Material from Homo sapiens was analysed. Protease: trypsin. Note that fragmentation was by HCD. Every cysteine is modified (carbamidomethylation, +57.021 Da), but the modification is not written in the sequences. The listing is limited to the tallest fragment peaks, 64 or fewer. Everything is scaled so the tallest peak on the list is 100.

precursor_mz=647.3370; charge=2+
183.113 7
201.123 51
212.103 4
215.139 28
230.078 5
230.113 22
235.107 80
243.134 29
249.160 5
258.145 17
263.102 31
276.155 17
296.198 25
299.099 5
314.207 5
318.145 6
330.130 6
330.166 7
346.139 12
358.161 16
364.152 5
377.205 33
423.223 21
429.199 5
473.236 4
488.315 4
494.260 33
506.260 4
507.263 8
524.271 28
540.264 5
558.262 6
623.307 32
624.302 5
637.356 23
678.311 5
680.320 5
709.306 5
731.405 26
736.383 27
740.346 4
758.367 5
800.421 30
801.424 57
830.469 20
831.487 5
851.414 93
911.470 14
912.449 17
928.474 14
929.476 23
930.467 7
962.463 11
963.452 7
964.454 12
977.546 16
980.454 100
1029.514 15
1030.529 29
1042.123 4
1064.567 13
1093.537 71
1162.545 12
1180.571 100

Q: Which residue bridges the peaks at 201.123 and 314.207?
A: The two peaks differ by 113.084; this matches leucine or isoleucine (L/I), residue mass 113.084.

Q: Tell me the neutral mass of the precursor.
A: (m/z − 1.00728) × 2 = 1292.659 Da.

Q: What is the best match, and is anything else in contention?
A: ISLEDIQ[Deamidated]AFEK (prob. 0.99)

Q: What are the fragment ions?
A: b2-H2O (183.113), b2 (201.123), internal LE-CO (215.139), internal LE (243.134), y2-H2O (258.145), y2 (276.155), b3-H2O (296.198), b3 (314.207), internal SLE (330.166), internal LED (358.161), y3 (423.223), internal DIQ[Deamidated]A (429.199), y4 (494.260), b5-H2O (540.264), y5 (623.307), y6 (736.383), y7 (851.414), y8 (980.454), y9 (1093.537), y10 (1180.571)

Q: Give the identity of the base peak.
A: mz=1180.571; ion=y10; description=the last 10 residues (SLEDIQAFEK), charge 1+

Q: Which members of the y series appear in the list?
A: y2, y3, y4, y5, y6, y7, y8, y9 and y10.

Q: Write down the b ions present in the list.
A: b2 and b3.